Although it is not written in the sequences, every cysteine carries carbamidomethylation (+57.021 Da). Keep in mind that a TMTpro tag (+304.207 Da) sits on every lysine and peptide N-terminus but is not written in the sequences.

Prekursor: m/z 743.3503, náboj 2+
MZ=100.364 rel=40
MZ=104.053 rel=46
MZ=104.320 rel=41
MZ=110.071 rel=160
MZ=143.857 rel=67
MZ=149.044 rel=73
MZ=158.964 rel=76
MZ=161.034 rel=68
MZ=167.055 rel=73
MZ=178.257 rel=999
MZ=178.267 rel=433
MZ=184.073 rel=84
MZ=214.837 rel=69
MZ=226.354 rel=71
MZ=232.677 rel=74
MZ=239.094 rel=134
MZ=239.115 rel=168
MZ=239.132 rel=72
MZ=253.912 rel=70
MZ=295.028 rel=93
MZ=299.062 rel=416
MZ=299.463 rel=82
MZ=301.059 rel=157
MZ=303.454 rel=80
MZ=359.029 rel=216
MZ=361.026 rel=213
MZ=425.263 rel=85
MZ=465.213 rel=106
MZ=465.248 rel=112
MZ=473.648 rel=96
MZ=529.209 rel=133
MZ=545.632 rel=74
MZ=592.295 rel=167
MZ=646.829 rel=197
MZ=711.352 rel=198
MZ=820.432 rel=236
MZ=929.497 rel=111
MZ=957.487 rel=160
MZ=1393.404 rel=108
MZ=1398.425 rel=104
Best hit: CLQNHPEHM(ox)
Reliability: strong
Modifications: oxidation on M9
Molecular formula: C55[13C]7H97N17[15N]2O19S2
Mass error: +2.4 ppm
Share of listed intensity explained: 27%
Measured neutral mass: 1484.686 Da
Ion assignments:
529.209	y4+
465.248	b1+
820.432	b4+
957.487	b5+
592.295	b7++
239.115	y2-CH4SO+
465.213	y4-CH4SO+
929.497	a5+
711.352	prec-CH4SO++
104.053	imm. M
110.071	imm. H

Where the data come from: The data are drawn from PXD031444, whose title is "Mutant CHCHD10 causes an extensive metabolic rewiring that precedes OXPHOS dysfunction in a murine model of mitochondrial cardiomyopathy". The sample was prepared from Mus musculus. Sample conditions: material: heart. The proteins had been digested by trypsin. MS/MS on Orbitrap Fusion Lumos, fragmentation by HCD.